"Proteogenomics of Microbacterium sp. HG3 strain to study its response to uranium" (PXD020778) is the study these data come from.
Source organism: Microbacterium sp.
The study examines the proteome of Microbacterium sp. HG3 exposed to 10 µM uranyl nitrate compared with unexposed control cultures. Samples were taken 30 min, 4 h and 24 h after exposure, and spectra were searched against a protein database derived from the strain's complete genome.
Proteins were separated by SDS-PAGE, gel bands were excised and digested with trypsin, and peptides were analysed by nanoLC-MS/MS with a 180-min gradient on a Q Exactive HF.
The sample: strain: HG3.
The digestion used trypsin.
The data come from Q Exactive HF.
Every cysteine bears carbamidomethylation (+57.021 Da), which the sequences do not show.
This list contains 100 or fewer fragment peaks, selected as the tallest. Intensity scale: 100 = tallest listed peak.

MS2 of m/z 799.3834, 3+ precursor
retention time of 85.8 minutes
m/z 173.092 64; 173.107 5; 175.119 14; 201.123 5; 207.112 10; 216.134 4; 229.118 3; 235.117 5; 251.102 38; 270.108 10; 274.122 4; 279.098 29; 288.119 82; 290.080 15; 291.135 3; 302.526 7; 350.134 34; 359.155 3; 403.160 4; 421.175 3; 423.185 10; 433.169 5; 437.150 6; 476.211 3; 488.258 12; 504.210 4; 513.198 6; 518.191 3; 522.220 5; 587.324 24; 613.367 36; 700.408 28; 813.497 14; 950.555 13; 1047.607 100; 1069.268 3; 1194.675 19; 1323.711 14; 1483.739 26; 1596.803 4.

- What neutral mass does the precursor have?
  First m/z − 1.00728, then × 3: 2395.128 Da.

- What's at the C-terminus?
  Arginine, written R.

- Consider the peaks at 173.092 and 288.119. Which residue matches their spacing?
  The residue mass of aspartate (D) is 115.027, which matches the gap of 115.027.

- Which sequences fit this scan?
  - TADYAYDICEFPHLIVNQAR, almost certain

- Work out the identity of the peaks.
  {"b2": 173.092, "y1": 175.119, "int(DI-28)": 201.123, "int(DI)": 229.118, "int(PH)": 235.117, "int(DY-28)": 251.102, "b3-18": 270.108, "int(IC)": 274.122, "int(DY)": 279.098, "b3": 288.119, "int(CE)": 290.080, "int(ADY)": 350.134, "b4-18": 433.169, "int(CEF)": 437.150, "y4": 488.258, "b5-18": 504.210, "int(DYAY)": 513.198, "int(DICE)": 518.191, "b5": 522.220, "y5": 587.324, "y6": 700.408, "y7": 813.497, "y8": 950.555, "y9": 1047.607, "y10": 1194.675, "y11": 1323.711, "y12": 1483.739}

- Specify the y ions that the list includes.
  y1, y4, y5, y6, y7, y8, y9, y10, y11 and y12.